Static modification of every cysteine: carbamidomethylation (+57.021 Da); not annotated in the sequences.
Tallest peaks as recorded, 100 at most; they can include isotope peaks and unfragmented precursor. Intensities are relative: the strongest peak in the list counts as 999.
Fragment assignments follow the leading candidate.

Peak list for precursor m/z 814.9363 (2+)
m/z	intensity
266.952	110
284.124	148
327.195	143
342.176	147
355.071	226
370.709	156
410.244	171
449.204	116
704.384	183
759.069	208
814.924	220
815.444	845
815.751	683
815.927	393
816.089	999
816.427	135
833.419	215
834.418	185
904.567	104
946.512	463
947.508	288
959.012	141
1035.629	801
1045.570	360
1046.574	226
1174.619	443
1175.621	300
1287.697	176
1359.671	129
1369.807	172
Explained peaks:
ion	m/z
y8	946.51
y10	1174.62
y9	1045.57
y10 isotope	1175.62
y8 isotope	947.51
y9 isotope	1046.57
y7	833.42
y7 isotope	834.42
y6	704.38
y11	1287.70
b4	342.18
Possible peptides: {"VGNALEVIEAVDMLR": "90%"}
Modified residues: none
Calculated monoisotopic mass: 1627.8603 Da
Precursor mass error: -1.4 ppm
Share of listed intensity explained: 34%
Bonds covered: 6 of 14
Taxon: Myxococcus xanthus
Order taken from the database: V1-A4, A10-R15

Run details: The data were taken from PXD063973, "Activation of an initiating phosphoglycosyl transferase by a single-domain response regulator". The sample was taken from Myxococcus xanthus DK 1622. Conditions of this sample: strain: DK1622 background; material: cells. Proteins were cut into peptides with trypsin. The instrument in this experiment was Orbitrap Exploris 480; ions were fragmented by HCD.